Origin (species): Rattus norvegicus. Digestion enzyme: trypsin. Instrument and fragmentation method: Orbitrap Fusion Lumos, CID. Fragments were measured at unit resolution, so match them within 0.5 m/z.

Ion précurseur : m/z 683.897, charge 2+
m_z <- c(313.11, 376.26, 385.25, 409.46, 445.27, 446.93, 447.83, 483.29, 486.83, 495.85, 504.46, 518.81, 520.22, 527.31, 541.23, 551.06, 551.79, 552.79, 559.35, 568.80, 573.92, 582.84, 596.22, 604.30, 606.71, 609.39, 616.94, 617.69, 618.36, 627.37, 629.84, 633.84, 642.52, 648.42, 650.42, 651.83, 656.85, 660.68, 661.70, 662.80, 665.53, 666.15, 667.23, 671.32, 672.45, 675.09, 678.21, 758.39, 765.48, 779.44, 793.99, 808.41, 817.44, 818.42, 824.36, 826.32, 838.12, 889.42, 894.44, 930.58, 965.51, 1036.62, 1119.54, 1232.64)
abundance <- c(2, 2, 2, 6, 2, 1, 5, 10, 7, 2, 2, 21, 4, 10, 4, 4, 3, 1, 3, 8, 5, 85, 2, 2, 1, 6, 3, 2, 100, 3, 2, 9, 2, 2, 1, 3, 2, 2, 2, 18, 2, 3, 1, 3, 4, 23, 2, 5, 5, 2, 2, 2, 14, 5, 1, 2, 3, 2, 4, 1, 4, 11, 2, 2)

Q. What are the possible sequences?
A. (+229.16)-VLVHTDAAQAL, 0.99

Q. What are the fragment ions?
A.
483.29,b7 2+
518.81,b8 2+
541.23,b3
582.84,b9 2+
618.36,b10 2+
671.32,y7-H2O
675.09,prec-H2O 2+
779.44,b5
808.41,y8-H2O
826.32,y8
894.44,b6
965.51,b7
1036.62,b8

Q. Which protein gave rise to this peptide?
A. Selenocysteine lyase (Scly, Q68FT9), residues 216 to 226.

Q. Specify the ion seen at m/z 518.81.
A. The peak at m/z 518.81 comes from b8 2+, that is, the first 8 residues (VLVHTDAA), charge 2+.

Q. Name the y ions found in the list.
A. y8.

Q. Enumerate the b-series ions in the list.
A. b3, b5, b6, b7, b8, b9 and b10.